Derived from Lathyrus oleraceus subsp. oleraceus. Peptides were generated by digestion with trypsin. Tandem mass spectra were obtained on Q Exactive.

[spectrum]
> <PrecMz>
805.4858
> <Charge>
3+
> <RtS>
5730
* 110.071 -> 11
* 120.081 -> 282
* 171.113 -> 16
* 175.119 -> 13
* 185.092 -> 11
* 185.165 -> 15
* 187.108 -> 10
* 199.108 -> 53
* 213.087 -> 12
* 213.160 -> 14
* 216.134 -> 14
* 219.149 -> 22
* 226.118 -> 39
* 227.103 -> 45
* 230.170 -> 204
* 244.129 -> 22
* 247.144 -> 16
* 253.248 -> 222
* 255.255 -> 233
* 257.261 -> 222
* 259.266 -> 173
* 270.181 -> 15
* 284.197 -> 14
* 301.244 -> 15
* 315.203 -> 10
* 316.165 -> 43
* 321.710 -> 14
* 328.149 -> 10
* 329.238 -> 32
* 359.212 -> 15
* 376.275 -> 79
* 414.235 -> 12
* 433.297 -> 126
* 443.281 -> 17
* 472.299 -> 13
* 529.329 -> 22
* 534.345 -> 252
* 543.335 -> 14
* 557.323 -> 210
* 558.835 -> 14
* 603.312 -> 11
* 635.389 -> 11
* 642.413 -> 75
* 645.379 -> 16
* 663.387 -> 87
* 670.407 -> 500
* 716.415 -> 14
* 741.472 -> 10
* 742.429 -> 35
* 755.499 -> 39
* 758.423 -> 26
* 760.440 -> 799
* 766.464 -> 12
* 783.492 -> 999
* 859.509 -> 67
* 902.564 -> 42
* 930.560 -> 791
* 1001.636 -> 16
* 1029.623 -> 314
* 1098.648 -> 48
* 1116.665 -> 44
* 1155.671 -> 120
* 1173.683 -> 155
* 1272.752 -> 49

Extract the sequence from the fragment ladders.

With m/z 805.4858 and charge 3+, the precursor has a neutral mass of 2413.436 Da.

From a start of water plus a proton (19.018), the y ions read from the C-terminal end:
y1 376.275: +357.257 = K(+229.16)
y2 433.297: +57.022 = G
y3 534.345: +101.048 = T
y4 663.387: +129.042 = E
y5 760.440: +97.053 = P
y6 859.509: +99.069 = V
From the last y ion up to MH+: 1554.93 = an open gap

b fragments, read from the N-terminus, starting with one proton (1.007):
b1 329.238: +328.231 = V with the terminal +229.16
b2 443.281: +114.043 = N
b3 557.323: +114.042 = N
b4 670.407: +113.084 = L/I
b5 783.492: +113.085 = L/I
b6 930.560: +147.068 = F
b7 1029.623: +99.063 = V
b8 1116.665: +87.042 = S
b9 1173.683: +57.018 = G
b10 1272.752: +99.069 = V

b 1272.752 plus y 859.509 differs from the neutral mass plus two protons by 283.19 = an open gap

These steps get as far as [TMT6plex]-VNNLLFVSGV<gap 283.19>VPETGK[TMT6plex], leaving the gaps open. L is written for L/I.

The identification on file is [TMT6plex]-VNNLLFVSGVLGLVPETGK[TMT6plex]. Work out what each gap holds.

LGL weighs 283.190, for the gap of 283.19.
Whole peptide: calculated 2413.435 Da, measured 2413.436.

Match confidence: 0.99
Interpreted peaks: 120.081 (F immonium) | 171.113 (int LG) | 185.165 (int VL-CO) | 187.108 (int VS) | 199.108 (int PE-CO) | 213.160 (int VL) | 219.149 (int FV-CO) | 226.118 (int VSG-H2O) | 227.103 (int PE) | 230.170 (intact tag) | 244.129 (int VSG) | 247.144 (int FV) | 270.181 (int GVL) | 284.197 (int LGL) | 301.244 (a1) | 328.149 (int PET) | 329.238 (b1) | 376.275 (y1) | 433.297 (y2) | 443.281 (b2) | 529.329 (a3) | 534.345 (y3) | 557.323 (b3) | 642.413 (a4) | 645.379 (y4-H2O) | 663.387 (y4) | 670.407 (b4) | 742.429 (y5-H2O) | 755.499 (a5) | 760.440 (y5) | 766.464 (b5-NH3) | 783.492 (b5) | 859.509 (y6) | 902.564 (a6) | 930.560 (b6) | 1001.636 (a7) | 1029.623 (b7) | 1098.648 (b8-H2O) | 1116.665 (b8) | 1155.671 (b9-H2O) | 1173.683 (b9) | 1272.752 (b10)